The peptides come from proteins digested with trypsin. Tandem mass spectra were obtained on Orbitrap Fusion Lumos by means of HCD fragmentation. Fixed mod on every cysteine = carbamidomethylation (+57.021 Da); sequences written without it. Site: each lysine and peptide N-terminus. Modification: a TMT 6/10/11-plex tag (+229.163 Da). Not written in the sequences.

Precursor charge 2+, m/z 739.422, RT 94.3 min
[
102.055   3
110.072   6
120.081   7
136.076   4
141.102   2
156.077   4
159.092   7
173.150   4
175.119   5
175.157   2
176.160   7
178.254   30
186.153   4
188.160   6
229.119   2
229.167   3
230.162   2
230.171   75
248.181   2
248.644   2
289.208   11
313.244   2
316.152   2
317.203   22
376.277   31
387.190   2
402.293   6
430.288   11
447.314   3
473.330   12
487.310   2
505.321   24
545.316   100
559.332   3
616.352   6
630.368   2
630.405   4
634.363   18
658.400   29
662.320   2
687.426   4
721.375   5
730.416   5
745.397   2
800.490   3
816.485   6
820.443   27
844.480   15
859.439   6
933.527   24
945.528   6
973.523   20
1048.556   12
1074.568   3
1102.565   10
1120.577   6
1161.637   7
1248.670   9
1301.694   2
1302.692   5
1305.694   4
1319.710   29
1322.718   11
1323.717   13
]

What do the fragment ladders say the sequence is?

The neutral mass calculated from the precursor m/z 739.422 and charge 2+ is 1476.829 Da.

y ions read from the C-terminal end; the starting point is water plus a proton (19.018):
y1 376.277: +357.259 = K(+229.16)
y2 505.321: +129.044 = E
y3 634.363: +129.042 = E
y4 820.443: +186.080 = W
y5 933.527: +113.084 = L/I
y6 1048.556: +115.029 = D
y7 1161.637: +113.081 = L/I
Gap between the last y ion and the whole peptide (MH+): 316.20 = S with the terminal +229.16

b series, read from the N-terminus, starting from a proton (1.007):
b1 317.203: +316.196 = S with the terminal +229.16
b2 430.288: +113.085 = L/I
b3 545.316: +115.028 = D
b4 658.400: +113.084 = L/I
b5 844.480: +186.080 = W
b6 973.523: +129.043 = E
b7 1102.565: +129.042 = E
Last b ion to MH+ minus water: 357.26 = K(+229.16)

The peptide that matches is SLDIWEEK, with a calculated mass of 1476.823 Da. Telling L from I takes more than these masses.

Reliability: 99%
What each peak is:
102.06: immonium E
159.09: immonium W
229.12: int LD
230.17: intact tag
289.21: a1
317.20: b1
376.28: y1
402.29: a2
430.29: b2
487.31: y2-H2O
505.32: y2
545.32: b3
616.35: y3-H2O
630.41: a4
634.36: y3
658.40: b4
730.42: prec-H2O++
816.49: a5
820.44: y4
844.48: b5
933.53: y5
945.53: a6
973.52: b6
1048.56: y6
1074.57: a7
1102.57: b7
1161.64: y7